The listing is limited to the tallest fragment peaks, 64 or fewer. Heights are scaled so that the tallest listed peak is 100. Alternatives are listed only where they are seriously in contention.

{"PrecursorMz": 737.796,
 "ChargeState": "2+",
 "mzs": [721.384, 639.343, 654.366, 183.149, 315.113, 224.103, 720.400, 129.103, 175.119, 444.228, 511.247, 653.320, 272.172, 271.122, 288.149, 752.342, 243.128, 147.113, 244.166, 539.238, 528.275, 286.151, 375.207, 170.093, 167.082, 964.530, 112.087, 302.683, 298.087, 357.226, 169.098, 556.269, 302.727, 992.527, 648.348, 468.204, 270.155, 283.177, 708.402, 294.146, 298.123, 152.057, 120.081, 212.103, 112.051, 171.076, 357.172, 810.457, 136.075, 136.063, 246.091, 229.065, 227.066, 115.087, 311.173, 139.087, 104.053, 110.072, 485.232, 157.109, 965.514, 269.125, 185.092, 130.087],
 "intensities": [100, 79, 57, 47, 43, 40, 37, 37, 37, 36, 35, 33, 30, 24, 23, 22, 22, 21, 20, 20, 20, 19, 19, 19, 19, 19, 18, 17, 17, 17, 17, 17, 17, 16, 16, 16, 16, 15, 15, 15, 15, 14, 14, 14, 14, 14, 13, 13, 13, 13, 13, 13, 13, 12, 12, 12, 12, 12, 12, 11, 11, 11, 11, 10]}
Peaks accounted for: 147.113 (y1), 375.207 (y3), 752.342 (y6), 246.091 (b2), 129.103 (y1-H2O), 130.087 (y1-NH3), 444.228 (y4-H3PO4), 654.366 (y6-H3PO4), 810.457 (y8-H3PO4), 964.530 (y10-H3PO4), 229.065 (b2-NH3), 315.113 (b3-H3PO4), 104.053 (M immonium)
Best candidate: NMS(+79.97)PGGVPLS(+79.97)PMK
Confidence: 99%
Mods: phosphorylation on S3 and phosphorylation on S10; Formula: C56H97N15O23P2S2; Intensity explained: 22%; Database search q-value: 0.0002; Protein's organism: Neurospora crassa; Residues whose order the peaks leave open: N1-M2, S3-V7, P8-S10, P11-M12

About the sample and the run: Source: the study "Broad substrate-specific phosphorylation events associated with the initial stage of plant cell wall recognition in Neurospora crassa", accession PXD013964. Species of origin: Neurospora crassa. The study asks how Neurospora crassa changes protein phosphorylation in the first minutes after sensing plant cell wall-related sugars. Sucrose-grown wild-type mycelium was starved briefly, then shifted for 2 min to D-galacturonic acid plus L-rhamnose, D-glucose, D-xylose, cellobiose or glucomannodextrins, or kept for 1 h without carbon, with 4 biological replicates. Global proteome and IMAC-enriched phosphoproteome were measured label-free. For digestion, trypsin was used. Source instrument: Q Exactive.